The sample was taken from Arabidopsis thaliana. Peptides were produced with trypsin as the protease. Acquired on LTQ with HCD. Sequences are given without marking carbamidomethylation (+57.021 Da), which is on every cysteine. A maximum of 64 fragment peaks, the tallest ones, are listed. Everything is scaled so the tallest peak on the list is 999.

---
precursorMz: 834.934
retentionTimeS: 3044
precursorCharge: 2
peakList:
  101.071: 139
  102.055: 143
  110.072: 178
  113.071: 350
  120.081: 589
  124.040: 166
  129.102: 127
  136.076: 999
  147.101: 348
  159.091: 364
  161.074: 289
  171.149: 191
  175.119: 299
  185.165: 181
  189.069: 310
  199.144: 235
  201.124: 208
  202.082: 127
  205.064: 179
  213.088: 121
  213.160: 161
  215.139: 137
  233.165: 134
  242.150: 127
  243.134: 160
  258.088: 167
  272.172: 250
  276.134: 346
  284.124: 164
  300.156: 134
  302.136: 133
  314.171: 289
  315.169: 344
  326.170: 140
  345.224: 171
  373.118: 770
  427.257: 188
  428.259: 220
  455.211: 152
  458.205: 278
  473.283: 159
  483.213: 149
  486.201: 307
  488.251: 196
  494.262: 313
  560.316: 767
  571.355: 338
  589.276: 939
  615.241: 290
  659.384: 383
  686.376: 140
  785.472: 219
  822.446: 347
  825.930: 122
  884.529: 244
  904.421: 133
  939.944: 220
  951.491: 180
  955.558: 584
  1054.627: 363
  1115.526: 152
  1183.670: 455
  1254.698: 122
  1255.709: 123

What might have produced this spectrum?
CPDIEVAVVDISVPR, probability 99%

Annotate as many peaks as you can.
102.055 E immonium, 175.119 y1, 258.088 b2, 272.172 y2, 300.156 int. EVA, 314.171 int. VVD, 326.170 int. PDI, 373.118 b3, 427.257 int. VVDI, 455.211 int. PDIE, 458.205 a4, 486.201 b4, 571.355 y5, 615.241 b5, 686.376 y6, 825.930 p-H2O 2+, 884.529 y8, 955.558 y9, 1054.627 y10, 1183.670 y11

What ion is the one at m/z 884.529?
That's y8 at m/z 884.529, in other words the last 8 residues (VVDISVPR), charge 1+.

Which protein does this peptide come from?
UDP-glucose 6-dehydrogenase 4 (UGD4, Q9FM01), residues 24 to 38.

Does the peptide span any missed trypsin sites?
No missed sites.